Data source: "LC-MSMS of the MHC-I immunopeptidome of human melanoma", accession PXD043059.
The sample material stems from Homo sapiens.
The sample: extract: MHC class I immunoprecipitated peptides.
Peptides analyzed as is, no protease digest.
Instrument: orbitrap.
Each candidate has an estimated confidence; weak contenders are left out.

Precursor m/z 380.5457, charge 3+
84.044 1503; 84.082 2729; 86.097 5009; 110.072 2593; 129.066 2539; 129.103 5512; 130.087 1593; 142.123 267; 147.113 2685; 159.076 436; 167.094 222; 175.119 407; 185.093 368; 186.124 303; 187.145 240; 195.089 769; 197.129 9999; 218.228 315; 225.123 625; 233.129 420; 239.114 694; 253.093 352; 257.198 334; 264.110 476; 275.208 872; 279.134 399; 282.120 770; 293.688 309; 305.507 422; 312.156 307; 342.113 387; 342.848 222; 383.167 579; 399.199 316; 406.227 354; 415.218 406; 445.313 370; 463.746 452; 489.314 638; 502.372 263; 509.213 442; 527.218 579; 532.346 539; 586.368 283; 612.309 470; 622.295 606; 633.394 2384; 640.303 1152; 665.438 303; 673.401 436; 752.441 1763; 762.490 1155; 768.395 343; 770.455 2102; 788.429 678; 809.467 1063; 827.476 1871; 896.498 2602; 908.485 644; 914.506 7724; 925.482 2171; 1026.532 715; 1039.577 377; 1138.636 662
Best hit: LTHDSPSVRK, probability 0.99
PTMs: none
Elemental formula: C48H82N16O16
Theoretical neutral mass: 1138.6095 Da
Share of listed intensity explained: 46%
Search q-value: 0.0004
Species: Homo sapiens
Order taken from the database: S7-R9
Fragment ions: 147.113 -> y1, 489.314 -> y4, 586.368 -> y5, 293.688 -> y5^2+, 673.401 -> y6, 788.429 -> y7, 925.482 -> y8, 1026.532 -> y9, 342.848 -> y9^3+, 129.103 -> y1-H2O, 130.087 -> y1-NH3, 197.129 -> b2-H2O, 187.145 -> a2, 84.082 -> immonium K-NH3, 86.097 -> immonium L/I, 110.072 -> immonium H